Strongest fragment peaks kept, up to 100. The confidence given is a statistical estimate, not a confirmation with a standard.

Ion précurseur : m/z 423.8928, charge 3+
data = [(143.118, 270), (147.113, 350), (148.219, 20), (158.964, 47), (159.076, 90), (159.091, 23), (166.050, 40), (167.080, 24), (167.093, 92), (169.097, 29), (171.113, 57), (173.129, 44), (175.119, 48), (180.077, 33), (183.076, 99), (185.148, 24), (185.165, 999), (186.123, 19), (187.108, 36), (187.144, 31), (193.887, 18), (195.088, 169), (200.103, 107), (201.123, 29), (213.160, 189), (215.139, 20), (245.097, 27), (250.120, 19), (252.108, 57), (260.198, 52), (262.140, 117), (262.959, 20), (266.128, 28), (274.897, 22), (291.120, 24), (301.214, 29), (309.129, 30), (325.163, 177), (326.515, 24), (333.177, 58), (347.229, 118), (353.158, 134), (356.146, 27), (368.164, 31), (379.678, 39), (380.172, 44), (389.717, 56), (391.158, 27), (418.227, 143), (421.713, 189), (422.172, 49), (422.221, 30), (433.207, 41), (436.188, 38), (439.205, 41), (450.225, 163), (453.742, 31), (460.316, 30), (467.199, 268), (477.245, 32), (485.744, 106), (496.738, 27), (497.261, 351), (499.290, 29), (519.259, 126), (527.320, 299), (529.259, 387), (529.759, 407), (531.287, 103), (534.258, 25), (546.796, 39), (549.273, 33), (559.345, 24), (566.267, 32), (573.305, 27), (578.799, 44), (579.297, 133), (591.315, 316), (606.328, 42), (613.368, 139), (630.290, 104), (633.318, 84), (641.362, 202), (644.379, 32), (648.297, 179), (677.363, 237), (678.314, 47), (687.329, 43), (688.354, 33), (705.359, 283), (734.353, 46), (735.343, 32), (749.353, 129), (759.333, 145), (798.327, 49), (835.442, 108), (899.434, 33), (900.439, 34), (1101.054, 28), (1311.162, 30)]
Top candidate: LVSAGHNPM(+15.99)SIK [very high, 99%]
PTMs: oxidation on M9
Mass error: +1.5 ppm
Matched intensity: 53%
Backbone bonds with an ion: 10 of 11
Observed mass: 1268.657 Da
Order taken from the database: P8-M9
Peak annotations: y(1) at 147.113; a(2) at 185.165; b(2) at 213.160; y(2) at 260.198; internal-GHN at 309.129; y(3) at 347.229; internal-SAGH at 353.158; y(7)-CH4SO^2 at 389.717; y(8)-CH4SO^2 at 418.227; y(7)^2 at 421.713; y(8)^2 at 450.225; y(9)-CH4SO^2 at 453.742; y(4)-NH3 at 477.245; y(9)^2 at 485.744; b(10)-H2O^2 at 496.738; y(10)-CH4SO^2 at 497.261; y(5)-CH4SO at 527.320; y(10)^2 at 529.259; y(10)^2 iso1 at 529.759; y(11)-CH4SO^2 at 546.796; y(5)-H2O at 573.305; y(11)^2 at 578.799; y(5) at 591.315; y(6)-CH4SO at 641.362; y(6) at 705.359; y(8)-CH4SO at 835.442; y(8) at 899.434; y(8) iso1 at 900.439

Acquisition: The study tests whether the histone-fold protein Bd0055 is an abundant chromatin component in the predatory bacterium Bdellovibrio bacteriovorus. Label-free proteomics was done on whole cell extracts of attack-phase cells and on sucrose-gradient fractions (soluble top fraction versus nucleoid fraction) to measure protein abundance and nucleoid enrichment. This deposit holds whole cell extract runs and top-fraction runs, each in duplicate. Protease used: trypsin. The peptide ions were fragmented by HCD.